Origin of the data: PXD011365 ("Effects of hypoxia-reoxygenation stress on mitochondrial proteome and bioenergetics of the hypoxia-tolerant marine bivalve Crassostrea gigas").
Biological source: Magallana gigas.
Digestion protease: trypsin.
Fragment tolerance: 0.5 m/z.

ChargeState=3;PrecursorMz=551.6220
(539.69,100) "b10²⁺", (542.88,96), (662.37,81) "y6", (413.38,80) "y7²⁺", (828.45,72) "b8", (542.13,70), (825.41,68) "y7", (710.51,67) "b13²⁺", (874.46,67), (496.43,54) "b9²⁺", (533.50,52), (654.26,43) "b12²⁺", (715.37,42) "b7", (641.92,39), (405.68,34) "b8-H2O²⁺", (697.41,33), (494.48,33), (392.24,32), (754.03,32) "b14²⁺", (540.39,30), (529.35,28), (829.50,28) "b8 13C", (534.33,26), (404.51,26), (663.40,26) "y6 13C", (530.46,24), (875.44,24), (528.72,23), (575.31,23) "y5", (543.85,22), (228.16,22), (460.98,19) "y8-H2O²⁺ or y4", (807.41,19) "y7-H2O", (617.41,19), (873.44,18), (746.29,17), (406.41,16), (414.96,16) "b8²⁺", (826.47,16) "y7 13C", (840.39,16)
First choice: LPTQSSTLYSNNISK (90%)
PTMs: none; Formula: C71H117N19O26; Error: +1.5 ppm; Cleavages seen: 7 of 14; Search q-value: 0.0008; Taxon: Magallana gigas; Order taken from the database: L1-T7